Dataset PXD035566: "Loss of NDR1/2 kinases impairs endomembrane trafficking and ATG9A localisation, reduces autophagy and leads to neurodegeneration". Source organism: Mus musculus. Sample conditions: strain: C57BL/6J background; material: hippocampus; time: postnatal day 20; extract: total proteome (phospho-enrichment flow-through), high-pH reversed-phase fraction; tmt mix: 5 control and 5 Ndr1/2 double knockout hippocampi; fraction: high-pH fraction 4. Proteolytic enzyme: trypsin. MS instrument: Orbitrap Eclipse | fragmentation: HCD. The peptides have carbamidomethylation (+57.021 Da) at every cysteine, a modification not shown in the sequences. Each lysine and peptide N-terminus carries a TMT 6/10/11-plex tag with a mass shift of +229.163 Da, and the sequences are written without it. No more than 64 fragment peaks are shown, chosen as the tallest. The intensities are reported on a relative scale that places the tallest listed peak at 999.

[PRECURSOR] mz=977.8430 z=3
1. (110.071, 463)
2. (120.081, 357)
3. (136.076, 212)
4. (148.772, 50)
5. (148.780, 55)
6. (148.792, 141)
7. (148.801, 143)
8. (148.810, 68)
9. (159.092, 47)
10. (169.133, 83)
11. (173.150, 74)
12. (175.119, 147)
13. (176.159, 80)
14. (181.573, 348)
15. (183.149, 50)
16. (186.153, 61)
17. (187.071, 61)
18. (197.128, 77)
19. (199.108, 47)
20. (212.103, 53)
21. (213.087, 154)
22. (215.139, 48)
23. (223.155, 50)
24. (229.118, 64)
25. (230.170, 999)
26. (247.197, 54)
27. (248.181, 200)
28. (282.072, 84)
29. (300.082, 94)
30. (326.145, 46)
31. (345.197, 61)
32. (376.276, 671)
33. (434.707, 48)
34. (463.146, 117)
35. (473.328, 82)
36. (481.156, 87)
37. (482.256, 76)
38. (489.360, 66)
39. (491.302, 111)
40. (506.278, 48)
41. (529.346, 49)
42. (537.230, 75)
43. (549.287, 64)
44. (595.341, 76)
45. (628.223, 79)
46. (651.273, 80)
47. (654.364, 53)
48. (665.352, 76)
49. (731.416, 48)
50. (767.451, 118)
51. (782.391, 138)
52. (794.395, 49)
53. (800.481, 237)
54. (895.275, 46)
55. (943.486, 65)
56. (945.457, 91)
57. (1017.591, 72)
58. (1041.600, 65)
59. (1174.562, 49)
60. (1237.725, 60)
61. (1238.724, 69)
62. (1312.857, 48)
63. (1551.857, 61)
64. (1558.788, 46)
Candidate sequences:
* FEFEYQTNVDGEIILHLYDK | 90%
Mods: only the fixed ones; Molecular formula: C131[13C]8H205N27[15N]2O40; Theoretical neutral mass: 2930.5108 Da; Precursor mass error: -1.2 ppm; Share of listed intensity explained: 45%; Bond coverage: 9 of 19; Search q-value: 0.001; Source protein: Asparagine synthetase [glutamine-hydrolyzing] (Asns, Q61024); Location: 88-107; Taxon: Mus musculus; Measured neutral mass: 2930.507 Da; Order not shown by the fragments: F1-E2, F3-E4, Q6-T7, N8-I14, L15-H16
Annotation: 110.07 H immonium, 120.08 F immonium, 136.08 Y immonium, 230.17 whole tag, 376.28 y1, 491.30 y2, 506.28 b2, 654.36 y3, 767.45 y4, 782.39 b4, 945.46 b5, 1017.59 y6, 1174.56 b7